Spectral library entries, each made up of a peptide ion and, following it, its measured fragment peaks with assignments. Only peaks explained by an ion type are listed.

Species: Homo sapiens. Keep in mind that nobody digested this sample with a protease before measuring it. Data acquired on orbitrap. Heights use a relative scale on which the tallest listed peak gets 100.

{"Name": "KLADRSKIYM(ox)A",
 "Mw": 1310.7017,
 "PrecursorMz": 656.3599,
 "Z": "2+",
 "productMz": [136.076,173.093,237.091,242.187,336.157,400.155,400.244,428.252,456.786,529.808,535.769,538.319,560.317,592.315,611.835,624.361,647.357,647.849,782.461,799.484,820.468,894.561,912.563,981.485,999.489,1006.540,1047.637,1070.530,1075.628,1183.618,1204.656],
 "ab": [10,12,23,4,9,13,4,6,9,5,4,28,4,7,13,100,6,10,4,17,4,30,23,4,4,15,9,21,18,12,6],
 "label": ["imm. Y","y_2-64","y_2","b_2","y_3-64","y_3","b_7^2+","b_4","b_8^2+","b_9-17^2+","y_9^2+","b_9^2+","y_10-64^2+","y_10^2+","b_10^2+","parent-64^2+","parent-18^2+","parent-17^2+","b_7-17","b_7","y_7-64","b_8-18","b_8","y_8-18","y_8","y_9-64","a_9","y_9","b_9","y_10","b_10-18"]}
Estimated probability: 99%

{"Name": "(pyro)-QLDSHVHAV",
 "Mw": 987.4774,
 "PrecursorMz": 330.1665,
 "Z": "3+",
 "productMz": [72.081,84.045,86.097,88.040,110.072,118.087,189.124,197.129,209.102,209.140,217.120,225.100,225.125,237.135,281.659,308.172,340.126,382.689,425.257,461.229,649.343,746.359],
 "ab": [63,19,41,3,100,24,13,38,4,6,5,4,3,10,11,4,8,10,4,4,11,6],
 "label": ["imm. V","a_1","imm. L/I","imm. D","imm. H","y_1","y_2","a_2","int(HA)","int(HV-28)","y_6^3+","int(SH)","b_2","int(HV)","y_5^2+","y_3-18","int(DSH)","y_7^2+","y_4","int(SHVH)","y_6","y_7-18"]}
Estimated probability: 99%

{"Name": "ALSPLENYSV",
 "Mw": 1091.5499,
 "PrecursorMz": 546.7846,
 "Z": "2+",
 "productMz": [84.045,86.097,87.056,102.056,118.087,136.076,157.098,157.134,173.129,183.150,185.092,185.129,187.109,201.124,205.119,211.144,226.083,233.091,243.134,244.094,250.119,251.105,272.160,278.115,280.166,298.177,340.187,357.177,365.145,407.156,427.219,454.231,593.326,611.338,617.294,704.328,707.366,708.355,725.385,821.403,870.449],
 "ab": [5,66,5,5,66,100,5,92,17,18,11,71,6,10,62,17,5,4,6,9,16,9,19,15,6,9,28,4,5,5,12,25,6,4,14,17,9,7,10,5,4],
 "label": ["imm. E-18","imm. L/I","imm. N","imm. E","y_1","imm. Y","int(SP-28)","a_2","int(LS-28)","int(PL-28)","int(SP)","b_2","y_2-18","int(LS)","y_2","int(PL)","int(EN-18)","int(YS-18)","int(LE)","int(EN)","int(NY-28)","int(YS)","b_3","int(NY)","int(LSP-18)","int(LSP)","int(PLE)","int(LEN)","int(NYS)","int(ENY)","int(SPLE)","int(PLEN)","b_6-18","b_6","int(PLENY)","int(PLENYS)","b_7-18","b_7-17","b_7","y_7","b_8-18"]}
Estimated probability: 99%

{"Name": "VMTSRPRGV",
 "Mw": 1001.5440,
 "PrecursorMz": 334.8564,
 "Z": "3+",
 "productMz": [70.066,72.082,74.061,104.053,112.087,118.087,203.122,205.101,231.117,233.096,292.687,314.182,377.721,378.212,411.234,428.263,434.730,452.247,476.230,567.336,654.370,755.418,772.445,885.472],
 "ab": [8,61,3,13,1,1,13,5,2,2,1,1,2,2,1,10,2,100,2,3,12,9,61,21],
 "label": ["imm. P","imm. V","imm. T","imm. M","imm. R-17","y_1","a_2","int(MT-28)","b_2","int(MT)","y_5^2+","y_3-17","y_7-18^2+","y_7-17^2+","y_4-17","y_4","b_8-17^2+","y_8^2+","int(MTSR)","y_5-17","y_6-17","y_7-17","y_7","b_8"]}
Estimated probability: 99%

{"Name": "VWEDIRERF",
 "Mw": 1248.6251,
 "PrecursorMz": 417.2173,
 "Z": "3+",
 "productMz": [102.056,112.087,120.081,159.092,166.086,258.162,286.154,288.132,304.172,305.162,316.129,322.189,352.199,360.712,400.207,431.158,451.232,473.743,482.748,567.274,575.787,590.304,703.384,947.463],
 "ab": [2,2,10,17,4,11,4,2,2,1,1,4,1,96,6,2,4,4,31,5,100,5,4,6],
 "label": ["imm. E","imm. R-17","imm. F","imm. W","y_1","a_2","b_2","int(WE-28)","y_4^2+","y_2-17","int(WE)","y_2","y_5-17^2+","y_5^2+","b_6^2+","int(WED)","y_3","y_7-18^2+","y_7^2+","y_8-17^2+","y_8^2+","y_4-17","y_5-17","y_7-17"]}
Estimated probability: 99%